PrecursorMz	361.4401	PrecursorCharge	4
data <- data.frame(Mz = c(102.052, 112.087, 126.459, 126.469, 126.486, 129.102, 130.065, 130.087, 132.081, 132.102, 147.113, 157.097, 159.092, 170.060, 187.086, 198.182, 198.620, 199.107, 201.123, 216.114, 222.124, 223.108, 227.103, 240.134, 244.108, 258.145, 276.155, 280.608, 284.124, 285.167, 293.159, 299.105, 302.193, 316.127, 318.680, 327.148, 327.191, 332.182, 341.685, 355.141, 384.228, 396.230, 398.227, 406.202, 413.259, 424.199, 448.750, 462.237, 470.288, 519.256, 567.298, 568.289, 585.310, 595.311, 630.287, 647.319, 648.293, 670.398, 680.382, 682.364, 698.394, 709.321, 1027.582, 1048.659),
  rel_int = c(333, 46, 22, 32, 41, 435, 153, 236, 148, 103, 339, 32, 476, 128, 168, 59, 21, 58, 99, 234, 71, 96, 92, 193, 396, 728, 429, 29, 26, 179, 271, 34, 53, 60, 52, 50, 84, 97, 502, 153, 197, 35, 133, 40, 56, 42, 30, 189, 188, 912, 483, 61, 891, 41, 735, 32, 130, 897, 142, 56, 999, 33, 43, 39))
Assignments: b6 at 698.394, y4 at 519.256, a6 at 670.398, b5 at 585.310, y5-H2O at 630.287, y2-H2O at 258.145, b5-H2O at 567.298, Imm-W at 159.092, y1-H2O at 129.102, y2 at 276.155, int. GW at 244.108, y1 at 147.113, b5++ at 293.159, y1-NH3 at 130.087, int. GW-CO at 216.114, y3 at 462.237, b4 at 470.288, b2 at 285.167, b6-H2O at 680.382, b7++ at 398.227, y5 at 648.293, y3-NH3++ at 223.108, int. PE at 227.103, b5-NH3 at 568.289, int. WE at 316.127, int. PE-CO at 199.107, b3 at 413.259, Imm-R-NH3 at 112.087, int. PEG at 284.124, b3-NH3++ at 198.620
Proposed peptide: RQKGDLPEGWEK [0.99]
Modifications: none
Elemental formula: C63H99N19O20
Mass error: -0.1 ppm
Explained intensity: 75%
Backbone bonds with an ion: 10 of 11
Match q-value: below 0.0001
Measured neutral mass: 1441.731 Da

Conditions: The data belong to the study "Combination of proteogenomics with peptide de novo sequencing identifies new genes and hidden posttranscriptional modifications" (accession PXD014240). Organism: Sordaria macrospora. Conditions of this sample: strain: R19027 (wild type); genotype: wild type; genome: PRJNA391581; material: mycelium; time: 7 days; medium: BMM liquid medium; method: trypsin digestion, pH 8. The protease used was trypsin.